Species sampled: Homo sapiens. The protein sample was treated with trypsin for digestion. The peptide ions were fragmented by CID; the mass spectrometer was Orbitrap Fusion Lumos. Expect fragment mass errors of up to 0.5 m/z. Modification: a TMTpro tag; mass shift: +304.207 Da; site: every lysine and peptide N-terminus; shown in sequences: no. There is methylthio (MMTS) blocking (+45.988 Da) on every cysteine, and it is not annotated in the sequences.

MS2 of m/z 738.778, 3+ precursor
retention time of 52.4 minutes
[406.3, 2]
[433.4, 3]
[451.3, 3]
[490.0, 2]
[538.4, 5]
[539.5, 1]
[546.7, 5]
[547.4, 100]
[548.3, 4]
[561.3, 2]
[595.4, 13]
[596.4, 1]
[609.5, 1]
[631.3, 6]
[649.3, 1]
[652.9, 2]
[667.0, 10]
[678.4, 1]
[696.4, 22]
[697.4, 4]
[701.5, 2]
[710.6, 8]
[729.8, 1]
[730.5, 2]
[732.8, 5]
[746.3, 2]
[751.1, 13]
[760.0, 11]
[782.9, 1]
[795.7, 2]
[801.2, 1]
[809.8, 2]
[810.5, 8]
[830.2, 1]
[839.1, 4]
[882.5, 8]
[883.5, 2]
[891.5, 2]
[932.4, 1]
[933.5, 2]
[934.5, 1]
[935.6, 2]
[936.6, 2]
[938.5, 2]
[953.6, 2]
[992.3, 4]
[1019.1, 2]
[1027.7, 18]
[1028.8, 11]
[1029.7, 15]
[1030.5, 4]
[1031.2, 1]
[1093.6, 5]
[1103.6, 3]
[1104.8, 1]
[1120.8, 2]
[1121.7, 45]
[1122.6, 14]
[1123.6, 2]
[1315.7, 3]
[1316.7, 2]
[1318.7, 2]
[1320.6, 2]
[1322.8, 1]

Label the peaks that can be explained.
y_1 (451.3), y_2 (538.4), y_3 (595.4), y_4 (696.4), y_7 (953.6), y_9 (1121.7), y_12++ (891.5), b_3++ (490.0), b_4 (1093.6), b_4++ (547.4), b_6++ (631.3), b_7++ (667.0), b_8++ (710.6), b_9++ (760.0), b_10++ (810.5), b_11++ (839.1), y_9-H2O (1103.6), b_9-H2O++ (751.1), y_6 or b_12++ (882.5), precursor-H2O+++ (732.8), y_2 13C (539.5), y_3 13C (596.4), y_4 13C (697.4), y_9-H2O 13C (1104.8), y_9 13C (1122.6)

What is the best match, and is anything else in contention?
* QKLDPAASVTGSK (confident)